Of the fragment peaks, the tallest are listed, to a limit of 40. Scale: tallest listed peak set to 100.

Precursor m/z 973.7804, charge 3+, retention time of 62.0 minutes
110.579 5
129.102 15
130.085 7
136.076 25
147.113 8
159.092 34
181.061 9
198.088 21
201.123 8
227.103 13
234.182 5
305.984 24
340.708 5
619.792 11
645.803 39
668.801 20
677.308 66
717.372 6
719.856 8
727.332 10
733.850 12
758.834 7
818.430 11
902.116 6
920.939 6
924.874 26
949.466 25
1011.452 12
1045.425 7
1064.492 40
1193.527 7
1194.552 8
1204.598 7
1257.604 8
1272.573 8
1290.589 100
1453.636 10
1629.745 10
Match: WSEEHKDVQVDIYPEN[+0.9840]MTEENVVK, firm, 98%
Calculated monoisotopic mass: 2918.3280 Da
Precursor error: -3.0 ppm
Backbone bonds with an ion: 12 of 23
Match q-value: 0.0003
Precursor neutral mass: 2918.319 Da
Residues the ladder does not order: W1-E4, H5-V8, Q9-V10, E19-V23
Peak labels: 147.113: y1 | 717.372: y6 | 818.430: y7 | 949.466: y8 | 1064.492: y9 | 1193.527: y10 | 1290.589: y11 | 645.803: y11(2+) | 1453.636: y12 | 727.332: y12(2+) | 1194.552: y20(2+) | 1011.452: b8 | 619.792: b10(2+) | 677.308: b11(2+) | 733.850: b12(2+) | 1629.745: b13 | 129.102: y1-H2O | 130.085: y1-NH3 | 1272.573: y11-H2O | 668.801: b11-NH3(2+) | 227.103: int(PE) | 136.076: Y immonium | 159.092: W immonium

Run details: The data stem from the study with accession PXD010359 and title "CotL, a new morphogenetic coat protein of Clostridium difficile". The biological material was derived from Clostridioides difficile 630. Protein digestion was performed with trypsin. Note that the data were acquired on Q Exactive HF with HCD fragmentation.